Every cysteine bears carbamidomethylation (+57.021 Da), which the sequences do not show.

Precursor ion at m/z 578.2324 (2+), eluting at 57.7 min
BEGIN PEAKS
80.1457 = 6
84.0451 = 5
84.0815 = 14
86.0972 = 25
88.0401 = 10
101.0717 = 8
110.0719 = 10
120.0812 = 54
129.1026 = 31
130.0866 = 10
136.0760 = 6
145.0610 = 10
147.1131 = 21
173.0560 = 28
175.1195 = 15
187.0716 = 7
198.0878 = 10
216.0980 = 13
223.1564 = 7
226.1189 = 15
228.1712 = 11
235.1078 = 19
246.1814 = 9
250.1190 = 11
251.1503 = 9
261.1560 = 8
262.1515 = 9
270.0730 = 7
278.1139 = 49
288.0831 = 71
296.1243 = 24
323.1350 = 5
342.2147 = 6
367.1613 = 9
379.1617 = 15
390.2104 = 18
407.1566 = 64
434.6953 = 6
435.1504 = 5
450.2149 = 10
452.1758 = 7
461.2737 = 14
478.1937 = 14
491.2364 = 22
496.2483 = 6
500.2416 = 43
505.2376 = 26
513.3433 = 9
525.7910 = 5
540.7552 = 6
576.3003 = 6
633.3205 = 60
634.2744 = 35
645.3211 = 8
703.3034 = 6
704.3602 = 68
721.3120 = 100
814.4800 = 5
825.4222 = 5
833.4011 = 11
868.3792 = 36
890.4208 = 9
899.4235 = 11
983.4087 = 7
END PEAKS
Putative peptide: DGDFSEDQSR - confident, 99%
Elemental formula: C45H66N14O22 | Theoretical neutral mass: 1154.4476 Da | Precursor mass error: +2.3 ppm | Intensity explained: 44% | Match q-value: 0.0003 | Residues whose order the peaks leave open: D1-G2
Peak assignments: 175.12 -> y1 +R | 262.15 -> y2 +S | 390.21 -> y3 +Q | 505.24 -> y4 +D | 634.27 -> y5 +E | 721.31 -> y6 +S | 868.38 -> y7 +F | 434.70 -> y7++ | 983.41 -> y8 +D | 173.06 -> b2 +DG | 288.08 -> b3 +D | 435.15 -> b4 +F | 703.30 -> y6-H2O | 270.07 -> b3-H2O | 88.04 -> a1 | 145.06 -> a2 | 407.16 -> a4 | 84.05 -> imm. E-H2O | 101.07 -> imm. Q | 120.08 -> imm. F

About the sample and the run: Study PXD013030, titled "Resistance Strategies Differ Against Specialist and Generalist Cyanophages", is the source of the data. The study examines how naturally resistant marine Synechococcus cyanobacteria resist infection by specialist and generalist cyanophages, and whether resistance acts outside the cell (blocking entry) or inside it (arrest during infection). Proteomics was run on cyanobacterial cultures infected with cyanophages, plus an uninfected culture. Recorded for this sample: organism: Synechococcus; treatment: cyanophage infection. Digestion protease: trypsin. Instrument: Q Exactive, HCD.